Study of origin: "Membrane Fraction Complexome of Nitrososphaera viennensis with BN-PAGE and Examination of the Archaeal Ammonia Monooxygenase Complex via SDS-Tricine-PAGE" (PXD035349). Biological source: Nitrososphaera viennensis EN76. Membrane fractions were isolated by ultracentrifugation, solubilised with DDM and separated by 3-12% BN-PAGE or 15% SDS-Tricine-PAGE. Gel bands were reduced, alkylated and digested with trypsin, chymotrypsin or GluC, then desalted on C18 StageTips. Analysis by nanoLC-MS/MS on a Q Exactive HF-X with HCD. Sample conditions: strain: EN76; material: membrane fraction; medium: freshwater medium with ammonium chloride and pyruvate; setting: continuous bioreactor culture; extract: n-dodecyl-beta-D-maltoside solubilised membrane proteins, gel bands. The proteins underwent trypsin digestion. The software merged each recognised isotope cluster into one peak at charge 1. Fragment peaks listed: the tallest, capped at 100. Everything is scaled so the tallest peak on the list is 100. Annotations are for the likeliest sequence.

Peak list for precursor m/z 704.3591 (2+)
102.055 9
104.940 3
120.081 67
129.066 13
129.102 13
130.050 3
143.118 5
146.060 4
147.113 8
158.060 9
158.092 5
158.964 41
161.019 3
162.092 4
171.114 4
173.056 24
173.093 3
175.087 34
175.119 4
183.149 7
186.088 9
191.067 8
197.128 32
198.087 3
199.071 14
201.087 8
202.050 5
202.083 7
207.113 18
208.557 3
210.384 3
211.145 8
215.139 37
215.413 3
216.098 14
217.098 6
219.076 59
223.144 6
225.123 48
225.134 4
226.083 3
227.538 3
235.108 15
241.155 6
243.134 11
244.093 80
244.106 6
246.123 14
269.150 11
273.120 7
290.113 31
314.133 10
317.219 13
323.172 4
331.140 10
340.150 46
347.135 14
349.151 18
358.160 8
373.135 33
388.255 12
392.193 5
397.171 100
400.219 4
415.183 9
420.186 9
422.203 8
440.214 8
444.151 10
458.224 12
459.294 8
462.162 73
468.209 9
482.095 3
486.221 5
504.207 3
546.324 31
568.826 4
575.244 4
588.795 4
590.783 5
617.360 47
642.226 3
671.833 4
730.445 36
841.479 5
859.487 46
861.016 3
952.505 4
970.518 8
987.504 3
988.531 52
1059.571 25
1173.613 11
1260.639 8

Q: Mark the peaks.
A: 120.081 is immonium F | 988.531 is y10 | 617.360 is y7 | 859.487 is y9 | 730.445 is y8 | 546.324 is y6 | 1059.571 is y11 | 207.113 is a2 | 349.151 is b3 | 235.108 is b2 | 129.102 is y1-H2O | 317.219 is y3 | 388.255 is y4 | 1173.613 is y12 | 331.140 is b3-H2O | 102.055 is immonium E | 420.186 is b4 | 1260.639 is y13 | 459.294 is y5 | 970.518 is y10-H2O | 147.113 is y1 | 273.120 is int SNA | 217.098 is b2-H2O | 392.193 is a4 | 841.479 is y9-H2O

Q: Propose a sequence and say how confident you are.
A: FSNAEELASAAGLK
Est. probability: 99%

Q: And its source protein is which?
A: Amino acid ABC transporter substrate binding protein (NVIE_007240, A0A060HHB6), residues 140 to 153.